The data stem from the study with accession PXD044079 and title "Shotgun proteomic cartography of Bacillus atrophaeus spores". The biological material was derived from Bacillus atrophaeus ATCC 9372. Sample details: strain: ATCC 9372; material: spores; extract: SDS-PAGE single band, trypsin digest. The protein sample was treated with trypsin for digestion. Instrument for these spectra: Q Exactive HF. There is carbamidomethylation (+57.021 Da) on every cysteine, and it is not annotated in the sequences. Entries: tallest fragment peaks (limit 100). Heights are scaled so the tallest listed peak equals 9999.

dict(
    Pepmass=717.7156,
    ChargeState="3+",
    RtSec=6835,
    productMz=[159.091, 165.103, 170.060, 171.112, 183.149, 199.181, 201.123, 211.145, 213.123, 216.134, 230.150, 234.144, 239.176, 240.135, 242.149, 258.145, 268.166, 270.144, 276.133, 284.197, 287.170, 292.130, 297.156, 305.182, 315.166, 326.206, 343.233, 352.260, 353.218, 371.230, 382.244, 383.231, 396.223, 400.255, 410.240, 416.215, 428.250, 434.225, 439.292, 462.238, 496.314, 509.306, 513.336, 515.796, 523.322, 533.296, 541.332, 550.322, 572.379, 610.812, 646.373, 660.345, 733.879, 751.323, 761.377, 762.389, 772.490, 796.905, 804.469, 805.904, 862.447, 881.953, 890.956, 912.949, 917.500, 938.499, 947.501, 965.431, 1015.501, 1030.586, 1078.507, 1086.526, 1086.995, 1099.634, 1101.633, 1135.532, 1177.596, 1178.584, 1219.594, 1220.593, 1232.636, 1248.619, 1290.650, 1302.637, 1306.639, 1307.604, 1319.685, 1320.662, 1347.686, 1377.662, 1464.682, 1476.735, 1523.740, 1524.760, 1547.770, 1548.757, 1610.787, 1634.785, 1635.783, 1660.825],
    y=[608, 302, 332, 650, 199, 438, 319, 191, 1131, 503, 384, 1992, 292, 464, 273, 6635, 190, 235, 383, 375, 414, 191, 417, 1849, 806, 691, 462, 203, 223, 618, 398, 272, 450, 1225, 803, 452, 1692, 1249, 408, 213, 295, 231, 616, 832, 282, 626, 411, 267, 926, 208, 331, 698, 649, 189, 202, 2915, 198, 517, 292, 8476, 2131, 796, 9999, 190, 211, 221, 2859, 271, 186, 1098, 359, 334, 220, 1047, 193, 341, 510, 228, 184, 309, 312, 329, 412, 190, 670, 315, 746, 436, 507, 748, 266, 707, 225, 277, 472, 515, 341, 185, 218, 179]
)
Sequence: SGLLGISGFSSDLRDIVEASK
Assignment confidence: 99%
Modifications: none
Elemental formula: C93H155N25O33
Monoisotopic mass: 2150.1219 Da
Bonds covered: 15 of 20
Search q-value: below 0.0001
Species: Bacillus atrophaeus
Precursor neutral mass: 2150.125 Da
Order not shown by the fragments: S1-L3, S11-D12, R14-D15, S20-K21
Annotated peaks: [(890.956, "y17++"), (805.904, "y15++"), (258.145, "b3+"), (762.389, "y14++"), (947.501, "y18++"), (862.447, "y16++"), (234.144, "y2+"), (305.182, "y3+"), (428.250, "b5+"), (434.225, "y4+"), (400.255, "a5+"), (1030.586, "y9+"), (515.796, "y9++"), (315.166, "internal GISG"), (410.240, "b5-H2O+"), (881.953, "y17-H2O++"), (1319.685, "y12+"), (660.345, "y12++"), (171.112, "internal GL"), (733.879, "y13++"), (533.296, "y5+"), (371.230, "b4+"), (513.336, "a6+"), (796.905, "y15-H2O++"), (216.134, "y2-H2O+"), (240.135, "b3-H2O+"), (343.233, "a4+"), (416.215, "y4-H2O+"), (287.170, "y3-H2O+"), (541.332, "b6+"), (230.150, "a3+"), (284.197, "internal GLL"), (1610.787, "y15+"), (646.373, "y6+"), (201.123, "internal IS"), (1232.636, "y11+"), (523.322, "b6-H2O+"), (353.218, "b4-H2O+"), (938.499, "y18-H2O++"), (917.500, "y8+"), (292.130, "internal SGF"), (1302.637, "y12-NH3+")]